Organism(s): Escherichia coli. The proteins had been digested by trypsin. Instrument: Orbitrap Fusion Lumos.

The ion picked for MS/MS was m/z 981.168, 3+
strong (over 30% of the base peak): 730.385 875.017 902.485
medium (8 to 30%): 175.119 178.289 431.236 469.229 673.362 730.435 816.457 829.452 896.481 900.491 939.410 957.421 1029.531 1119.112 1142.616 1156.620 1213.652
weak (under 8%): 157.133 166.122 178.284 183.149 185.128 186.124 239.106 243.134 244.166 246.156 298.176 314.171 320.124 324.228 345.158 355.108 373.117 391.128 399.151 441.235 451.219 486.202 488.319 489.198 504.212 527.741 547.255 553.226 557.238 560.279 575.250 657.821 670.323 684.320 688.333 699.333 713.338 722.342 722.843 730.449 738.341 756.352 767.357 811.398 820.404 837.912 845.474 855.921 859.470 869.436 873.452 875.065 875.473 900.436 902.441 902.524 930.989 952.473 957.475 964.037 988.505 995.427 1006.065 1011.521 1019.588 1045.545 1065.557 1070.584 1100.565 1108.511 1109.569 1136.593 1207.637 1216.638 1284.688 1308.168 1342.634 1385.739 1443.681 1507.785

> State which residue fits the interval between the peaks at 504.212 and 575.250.
gap=71.038; residue=alanine (A); residue mass=71.037

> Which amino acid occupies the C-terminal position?
Arginine, R.

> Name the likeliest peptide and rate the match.
ETC(+57.02)LALGKPADDATLTAAIEAVGLENAAR 99%

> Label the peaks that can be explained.
730.385 = y7; 1029.531 = y10; 829.452 = y8; 900.491 = y9; 1142.616 = y11; 1213.652 = y12; 673.362 = y6; 175.119 = y1; 431.236 = y4; 560.279 = y5; 1284.688 = y13; 557.238 = b5-H2O; 575.250 = b5; 1385.739 = y14; 820.404 = b16-H2O 2+; 688.333 = b6; 855.921 = b17-H2O 2+; 373.117 = b3-H2O; 1011.521 = y10-H2O; 391.128 = b3; 722.843 = b14 2+ iso1; 713.338 = b14-H2O 2+; 873.452 = b8; 722.342 = b14 2+; 670.323 = b6-H2O; 1443.681 = b14; 486.202 = b4-H2O; 1342.634 = b13; 246.156 = y2; 399.151 = int PADD; 504.212 = b4; 547.255 = a5; 345.158 = int C(+57.02)LA; 314.171 = int AIE

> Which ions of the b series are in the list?
b3, b4, b5, b6, b8, b13 and b14.

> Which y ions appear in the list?
y1, y2, y4, y5, y6, y7, y8, y9, y10, y11, y12, y13 and y14.